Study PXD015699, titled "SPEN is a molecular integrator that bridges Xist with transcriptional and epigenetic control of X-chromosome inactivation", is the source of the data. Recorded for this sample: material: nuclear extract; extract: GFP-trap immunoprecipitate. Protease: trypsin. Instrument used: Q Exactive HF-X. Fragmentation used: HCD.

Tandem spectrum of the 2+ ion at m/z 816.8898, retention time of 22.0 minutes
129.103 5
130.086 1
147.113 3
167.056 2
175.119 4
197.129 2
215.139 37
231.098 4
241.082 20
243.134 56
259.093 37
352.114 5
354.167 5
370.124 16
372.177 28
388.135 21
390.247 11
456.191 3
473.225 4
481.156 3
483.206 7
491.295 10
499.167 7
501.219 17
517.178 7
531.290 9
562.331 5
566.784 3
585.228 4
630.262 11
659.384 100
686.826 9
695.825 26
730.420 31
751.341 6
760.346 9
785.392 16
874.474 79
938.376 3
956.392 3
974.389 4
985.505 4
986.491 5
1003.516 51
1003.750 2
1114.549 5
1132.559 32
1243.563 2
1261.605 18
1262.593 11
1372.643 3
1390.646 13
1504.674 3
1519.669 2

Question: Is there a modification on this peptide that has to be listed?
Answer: No reportable modification.

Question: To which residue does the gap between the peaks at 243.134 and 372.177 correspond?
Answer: They sit 129.043 apart, and that matches glutamate (E) (residue mass 129.043).

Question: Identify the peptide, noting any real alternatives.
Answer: LEEEEEGSAPATSRK
Chance of being right: 0.99

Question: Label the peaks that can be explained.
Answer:
- y1 +K, 147.113
- y3 +SR, 390.247
- y4 +T, 491.295
- y5 +A, 562.331
- y6 +P, 659.384
- y7 +A, 730.420
- y9 +GS, 874.474
- y10 +E, 1003.516
- y11 +E, 1132.559
- y11²⁺, 566.784
- y12 +E, 1261.605
- y13 +E, 1390.646
- y13²⁺, 695.825
- y14²⁺ +E, 760.346
- b2 +LE, 243.134
- b3 +E, 372.177
- b4 +E, 501.219
- b5 +E, 630.262
- b9, 974.389
- y1-H2O, 129.103
- y1-NH3, 130.086
- y10-H2O, 985.505
- y10-NH3, 986.491
- y11-H2O, 1114.549
- y13-H2O, 1372.643
- y13-H2O²⁺, 686.826
- y14-H2O²⁺, 751.341
- b3-H2O, 354.167
- b4-H2O, 483.206
- b9-H2O, 956.392
- a2, 215.139
- a4, 473.225
- internal-EE-CO, 231.098
- internal-EE-H2O, 241.082
- internal-EE, 259.093
- internal-EEE-H2O, 370.124
- internal-EEE, 388.135
- internal-EEEE, 517.178

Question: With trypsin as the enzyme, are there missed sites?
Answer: 1, namely after R14.

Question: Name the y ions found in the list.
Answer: y1, y3, y4, y5, y6, y7, y9, y10, y11, y12, y13 and y14.

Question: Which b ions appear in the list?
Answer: b2, b3, b4, b5 and b9.